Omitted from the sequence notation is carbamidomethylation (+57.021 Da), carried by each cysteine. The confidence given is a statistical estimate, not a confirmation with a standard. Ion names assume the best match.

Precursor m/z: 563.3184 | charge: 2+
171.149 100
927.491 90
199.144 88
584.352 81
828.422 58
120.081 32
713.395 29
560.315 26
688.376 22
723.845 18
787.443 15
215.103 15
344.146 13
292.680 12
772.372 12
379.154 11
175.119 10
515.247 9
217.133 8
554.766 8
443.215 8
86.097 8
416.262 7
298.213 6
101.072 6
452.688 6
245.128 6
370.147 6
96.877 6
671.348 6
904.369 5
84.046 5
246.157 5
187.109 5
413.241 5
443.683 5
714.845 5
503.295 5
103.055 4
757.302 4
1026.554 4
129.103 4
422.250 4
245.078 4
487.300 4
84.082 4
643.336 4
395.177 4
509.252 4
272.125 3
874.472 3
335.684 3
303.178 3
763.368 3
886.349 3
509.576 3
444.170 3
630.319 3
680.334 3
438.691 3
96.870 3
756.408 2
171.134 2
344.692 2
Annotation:
y1 +R: 175.119
y2 +A: 246.157
y4 +AV: 416.262
y5 +A: 487.300
y6 +P: 584.352
y6++: 292.680
y7 +E: 713.395
y8 +D: 828.422
y9 +V: 927.491
y10 +V: 1026.554
b2 +VV: 199.144
b3 +V: 298.213
b4 +D: 413.241
a2: 171.149
internal VD-CO: 187.109
internal VD: 215.103
internal DE: 245.078
internal VDE: 344.146
internal VVDE: 443.215
immonium E-H2O: 84.046
First choice: VVVDEPAAVAR
Estimated probability: 0.99
Modifications: none
Theoretical neutral mass: 1124.6190 Da
Precursor mass error: +2.9 ppm
Share of listed intensity explained: 64%
Bond coverage: 9 of 10
Precursor neutral mass: 1124.622 Da
Order not fixed by the main ion series: A8-V9

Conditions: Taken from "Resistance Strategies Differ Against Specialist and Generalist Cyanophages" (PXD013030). Recorded for this sample: organism: Synechococcus; treatment: cyanophage infection. Digestion was done with trypsin. Peptides were fragmented with HCD and the spectra were recorded on Q Exactive.